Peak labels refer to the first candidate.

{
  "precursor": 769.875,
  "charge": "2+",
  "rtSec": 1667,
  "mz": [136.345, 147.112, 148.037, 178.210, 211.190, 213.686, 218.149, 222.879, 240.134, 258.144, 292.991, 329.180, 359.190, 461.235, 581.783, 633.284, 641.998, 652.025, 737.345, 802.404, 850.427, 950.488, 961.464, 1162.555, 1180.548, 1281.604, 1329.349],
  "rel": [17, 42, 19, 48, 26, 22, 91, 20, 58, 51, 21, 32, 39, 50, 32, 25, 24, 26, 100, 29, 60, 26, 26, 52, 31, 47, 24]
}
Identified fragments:
- y1, 147.112
- y2, 218.149
- y4, 461.235
- y6, 737.345
- y7, 850.427
- y9, 1180.548
- y10, 1281.604
- b2, 258.144
- b3, 359.190
- b6, 802.404
- y3-H2O, 329.180
- y8-NH3, 961.464
- y9-H2O, 1162.555
- y9-H2O++, 581.783
- b2-H2O, 240.134
ID: KETW[Oxidation]QIFENEAK (0.75)

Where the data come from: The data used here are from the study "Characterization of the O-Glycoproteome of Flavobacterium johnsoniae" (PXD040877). Organism(s): Flavobacterium johnsoniae UW101. Sample details: strain: UW101; extract: SDS-PAGE gel bands, trypsin digest. Enzymatic digestion was performed using trypsin. Instrument: Orbitrap Fusion Lumos.